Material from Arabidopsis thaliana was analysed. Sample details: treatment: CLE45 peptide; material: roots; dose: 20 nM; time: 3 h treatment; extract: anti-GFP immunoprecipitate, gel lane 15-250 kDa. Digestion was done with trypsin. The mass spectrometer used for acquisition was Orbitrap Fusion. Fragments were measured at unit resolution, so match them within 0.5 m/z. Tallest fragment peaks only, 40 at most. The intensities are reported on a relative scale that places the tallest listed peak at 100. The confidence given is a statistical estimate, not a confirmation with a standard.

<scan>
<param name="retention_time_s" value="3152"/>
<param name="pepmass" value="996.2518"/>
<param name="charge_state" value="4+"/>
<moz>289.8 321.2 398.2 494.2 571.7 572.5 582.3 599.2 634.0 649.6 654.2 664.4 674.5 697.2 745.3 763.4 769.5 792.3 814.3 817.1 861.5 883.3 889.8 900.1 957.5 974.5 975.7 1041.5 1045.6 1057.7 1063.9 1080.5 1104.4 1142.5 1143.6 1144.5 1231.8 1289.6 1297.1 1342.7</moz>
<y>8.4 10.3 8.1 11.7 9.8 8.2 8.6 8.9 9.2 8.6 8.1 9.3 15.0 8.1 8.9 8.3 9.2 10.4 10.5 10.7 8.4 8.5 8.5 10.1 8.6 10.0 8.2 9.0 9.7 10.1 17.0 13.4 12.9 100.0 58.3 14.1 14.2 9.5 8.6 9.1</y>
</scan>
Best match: EC(cam)ITLGIPTISLIDTNC(cam)NPDLADISIPANDDAIASIR
Reliability: tentative, 60%
Neutral mass: 3980.978 Da
Explained peaks: y11 (1142.5); y11+i (1143.6); b6 (674.5); y9 (974.5); y10 (1045.6); y13 (1342.7); y20^2 (1041.5); y7 (745.3); b5-18 (599.2); a9 or y9-17 (957.5)